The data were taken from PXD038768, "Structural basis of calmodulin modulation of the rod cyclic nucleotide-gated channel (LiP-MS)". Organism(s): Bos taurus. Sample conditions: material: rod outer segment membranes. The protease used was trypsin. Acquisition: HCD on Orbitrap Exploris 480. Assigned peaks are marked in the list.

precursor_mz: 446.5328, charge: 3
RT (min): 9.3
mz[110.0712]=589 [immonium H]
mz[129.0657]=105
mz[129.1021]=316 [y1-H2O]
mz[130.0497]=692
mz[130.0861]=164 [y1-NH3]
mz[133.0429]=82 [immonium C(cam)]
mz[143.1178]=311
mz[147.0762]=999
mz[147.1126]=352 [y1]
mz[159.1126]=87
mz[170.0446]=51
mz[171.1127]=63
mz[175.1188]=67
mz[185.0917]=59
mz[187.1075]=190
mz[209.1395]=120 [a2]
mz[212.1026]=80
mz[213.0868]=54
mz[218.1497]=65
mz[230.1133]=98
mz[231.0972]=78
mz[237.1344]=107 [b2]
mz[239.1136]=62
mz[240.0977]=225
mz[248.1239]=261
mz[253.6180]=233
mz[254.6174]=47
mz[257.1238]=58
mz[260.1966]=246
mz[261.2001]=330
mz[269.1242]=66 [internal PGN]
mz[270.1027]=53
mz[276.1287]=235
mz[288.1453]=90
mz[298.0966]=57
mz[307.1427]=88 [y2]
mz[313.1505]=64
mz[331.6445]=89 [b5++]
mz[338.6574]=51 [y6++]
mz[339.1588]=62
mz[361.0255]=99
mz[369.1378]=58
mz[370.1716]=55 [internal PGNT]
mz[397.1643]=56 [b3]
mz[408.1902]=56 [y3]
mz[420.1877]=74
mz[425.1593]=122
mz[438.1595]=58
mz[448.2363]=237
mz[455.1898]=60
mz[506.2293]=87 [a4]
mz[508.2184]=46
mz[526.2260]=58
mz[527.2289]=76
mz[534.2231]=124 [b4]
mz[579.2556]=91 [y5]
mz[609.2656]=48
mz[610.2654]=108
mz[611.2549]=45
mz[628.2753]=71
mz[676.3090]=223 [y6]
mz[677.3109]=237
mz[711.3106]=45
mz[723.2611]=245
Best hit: HVC(cam)HQPGNTC(cam)K (very strong, 99%)
Chemical formula: C53H84N20O17S2
Calculated mass: 1336.5765 Da
Precursor error: +0.1 ppm
Backbone bonds with an ion: 8 of 10
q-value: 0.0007
Species: Bos taurus
Peptide ends: one end was not made by the enzyme
Stretches of unproven order: H1-V2, G7-N8